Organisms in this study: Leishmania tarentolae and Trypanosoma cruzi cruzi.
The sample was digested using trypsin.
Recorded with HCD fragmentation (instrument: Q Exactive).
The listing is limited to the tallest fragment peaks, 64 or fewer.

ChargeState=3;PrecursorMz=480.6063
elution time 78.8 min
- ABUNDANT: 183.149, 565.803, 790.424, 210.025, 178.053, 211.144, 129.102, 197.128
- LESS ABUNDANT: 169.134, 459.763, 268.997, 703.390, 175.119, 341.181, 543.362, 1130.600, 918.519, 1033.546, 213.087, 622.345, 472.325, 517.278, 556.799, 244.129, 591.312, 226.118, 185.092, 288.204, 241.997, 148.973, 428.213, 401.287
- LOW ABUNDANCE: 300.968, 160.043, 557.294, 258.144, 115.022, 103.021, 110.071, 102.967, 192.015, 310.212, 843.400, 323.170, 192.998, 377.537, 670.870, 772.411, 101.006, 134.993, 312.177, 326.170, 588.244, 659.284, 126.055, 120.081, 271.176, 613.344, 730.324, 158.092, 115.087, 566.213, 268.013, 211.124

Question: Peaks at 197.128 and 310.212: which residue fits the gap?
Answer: The match is leucine or isoleucine (L/I): gap 113.084, residue mass 113.084.

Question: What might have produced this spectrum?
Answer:
1. VPLPDKSC(+57.02)AAILR (prob. 0.85)
2. VPLPDKSC(+57.02)AALIR (prob. 0.10)
The I/L forms fit the peaks equally well.

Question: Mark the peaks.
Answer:
158.092: y1-NH3
169.134: a2
175.119: y1
183.149: int PL-CO
185.092: int PD-CO
197.128: b2
211.144: int PL
213.087: int PD
244.129: int DK
271.176: y2-NH3
288.204: y2
310.212: b3
326.170: int LPD
341.181: int PDK
377.537: y10+++
401.287: y3
428.213: int PDKS
459.763: y8++
472.325: y4
517.278: y9++
543.362: y5
556.799: y10-H2O++
557.294: y10-NH3++
565.803: y10++
588.244: int PDKSC(+57.02)
613.344: y11-H2O++
622.345: y11++
659.284: int PDKSC(+57.02)A
670.870: y12++
703.390: y6
772.411: y7-H2O
790.424: y7
918.519: y8
1033.546: y9
1130.600: y10